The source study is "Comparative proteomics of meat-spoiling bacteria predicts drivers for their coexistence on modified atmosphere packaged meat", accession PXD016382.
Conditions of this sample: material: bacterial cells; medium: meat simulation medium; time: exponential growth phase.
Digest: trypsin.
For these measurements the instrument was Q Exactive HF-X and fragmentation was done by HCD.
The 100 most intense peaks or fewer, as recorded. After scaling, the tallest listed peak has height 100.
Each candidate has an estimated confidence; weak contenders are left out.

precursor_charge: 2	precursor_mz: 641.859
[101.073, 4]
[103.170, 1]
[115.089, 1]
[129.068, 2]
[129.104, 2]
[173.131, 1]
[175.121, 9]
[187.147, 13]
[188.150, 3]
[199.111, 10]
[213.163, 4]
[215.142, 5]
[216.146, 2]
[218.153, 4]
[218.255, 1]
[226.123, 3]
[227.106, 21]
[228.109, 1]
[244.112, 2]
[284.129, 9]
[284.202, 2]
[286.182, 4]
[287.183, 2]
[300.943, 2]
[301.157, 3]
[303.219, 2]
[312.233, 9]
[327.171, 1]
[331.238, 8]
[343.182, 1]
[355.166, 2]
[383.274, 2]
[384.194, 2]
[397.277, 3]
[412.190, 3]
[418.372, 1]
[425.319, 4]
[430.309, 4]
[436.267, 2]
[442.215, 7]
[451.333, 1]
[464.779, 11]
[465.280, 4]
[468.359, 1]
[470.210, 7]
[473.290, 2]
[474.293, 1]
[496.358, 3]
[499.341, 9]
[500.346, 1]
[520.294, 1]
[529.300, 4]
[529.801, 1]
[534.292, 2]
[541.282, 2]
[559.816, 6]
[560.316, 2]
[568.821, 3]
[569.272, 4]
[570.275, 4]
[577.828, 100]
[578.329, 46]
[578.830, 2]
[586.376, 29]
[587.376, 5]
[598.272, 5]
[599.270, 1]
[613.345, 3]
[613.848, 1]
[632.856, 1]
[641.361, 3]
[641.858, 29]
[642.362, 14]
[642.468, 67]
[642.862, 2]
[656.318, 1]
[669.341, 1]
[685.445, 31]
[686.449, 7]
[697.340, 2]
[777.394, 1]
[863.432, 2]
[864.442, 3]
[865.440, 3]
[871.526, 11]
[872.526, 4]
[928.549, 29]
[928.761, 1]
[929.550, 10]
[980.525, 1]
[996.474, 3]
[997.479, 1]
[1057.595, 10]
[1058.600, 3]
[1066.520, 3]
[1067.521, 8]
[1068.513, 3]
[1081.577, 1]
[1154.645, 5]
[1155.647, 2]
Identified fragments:
  101.073 a_2
  129.068 b_2
  175.121 y_1
  199.111 PE-CO internal
  226.123 b_3
  227.106 PE internal
  228.109 PE internal isotope
  244.112 GW internal
  284.129 PEG internal
  303.219 y_2
  327.171 a_4
  343.182 GWV internal
  355.166 b_4
  384.194 a_5
  412.190 b_5
  436.267 y_7++
  464.779 y_8++
  465.280 y_8++ isotope
  470.210 PEGW internal
  499.341 y_4
  500.346 y_4 isotope
  520.294 y_9-H2O++
  529.300 y_9++
  529.801 y_9++ isotope
  568.821 y_10-H2O++
  570.275 a_6
  577.828 y_10++
  578.329 y_10++ isotope
  578.830 y_10++ 2nd isotope
  586.376 y_5
  587.376 y_5 isotope
  598.272 b_6
  599.270 b_6 isotope
  613.345 y_11++
  613.848 y_11++ isotope
  632.856 precursor-H2O++
  641.858 precursor++
  642.362 precursor++ isotope
  642.862 precursor++ 2nd isotope
  656.318 PEGWVS internal
  669.341 a_7
  685.445 y_6
  686.449 y_6 isotope
  697.340 b_7
  871.526 y_7
  872.526 y_7 isotope
  928.549 y_8
  929.550 y_8 isotope
  1057.595 y_9
  1058.600 y_9 isotope
  1154.645 y_10
  1155.647 y_10 isotope
Call: GAPEGWVSPVKR (confidence 0.99)
Modified residues: none; Calculated mass: 1281.6830 Da; Explained intensity: 69%; Bond coverage: 10 of 11; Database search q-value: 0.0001; Protein's organism: Brochothrix thermosphacta; Neutral mass: 1281.703 Da